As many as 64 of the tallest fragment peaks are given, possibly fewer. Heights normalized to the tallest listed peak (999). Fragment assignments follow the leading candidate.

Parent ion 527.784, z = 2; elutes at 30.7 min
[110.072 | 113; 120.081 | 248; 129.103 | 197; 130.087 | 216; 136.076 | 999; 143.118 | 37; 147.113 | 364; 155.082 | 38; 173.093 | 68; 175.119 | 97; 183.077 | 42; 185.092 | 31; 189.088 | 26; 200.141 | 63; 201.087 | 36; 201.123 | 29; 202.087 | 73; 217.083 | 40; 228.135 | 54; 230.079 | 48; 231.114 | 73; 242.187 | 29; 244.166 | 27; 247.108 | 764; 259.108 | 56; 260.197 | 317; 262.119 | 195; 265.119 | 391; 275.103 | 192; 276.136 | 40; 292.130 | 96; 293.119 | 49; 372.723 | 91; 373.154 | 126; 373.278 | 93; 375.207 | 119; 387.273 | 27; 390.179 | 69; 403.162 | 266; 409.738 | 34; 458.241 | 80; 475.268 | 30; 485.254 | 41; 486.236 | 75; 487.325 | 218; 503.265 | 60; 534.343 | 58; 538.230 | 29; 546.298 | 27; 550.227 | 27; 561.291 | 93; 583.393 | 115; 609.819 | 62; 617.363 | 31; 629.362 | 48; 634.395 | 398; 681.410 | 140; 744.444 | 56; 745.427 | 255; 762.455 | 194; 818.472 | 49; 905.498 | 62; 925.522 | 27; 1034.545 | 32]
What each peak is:
147.113 y1 +K
260.197 y2 +L
373.278 y3 +I
487.325 y4 +N
244.166 y4++
634.395 y5 +F
762.455 y6 +Q
925.522 y7 +Y
129.103 y1-H2O
130.087 y1-NH3
242.187 y2-H2O
617.363 y5-NH3
745.427 y6-NH3
275.103 b2-H2O
403.162 b3-H2O
550.227 b4-H2O
265.119 a2
200.141 int(NI-CO)
228.135 int(NI)
262.119 int(FN)
276.136 int(QF)
292.130 int(YQ)
375.207 int(FNI)
390.179 int(QFN)
503.265 int(QFNI)
120.081 immonium F
136.076 immonium Y
What it could be:
#1 EYQFNILK [secure, 99%]
PTMs: none
Chemical formula: C50H75N11O14
Theoretical neutral mass: 1053.5495 Da
Explained intensity: 64%
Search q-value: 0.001
Neutral mass: 1053.553 Da
Stretches of unproven order: none
Apparently also in the isolation window: EAYPSESHFFVLR (3+, m/z 527.93): y1 175.119, b2 201.087, y3 387.273, y4 534.343, y5 681.410, y6 818.472, y7 905.498, y8 1034.545

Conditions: Experimental condition: organism: Plasmodium falciparum; strain: NF54; extract: streptavidin pull-down of biotinylated proteins; method: nanoLC-MS/MS Orbitrap Exploris 480 DDA positive mode. Proteins were cut into peptides with trypsin. Peptide fragmentation: HCD.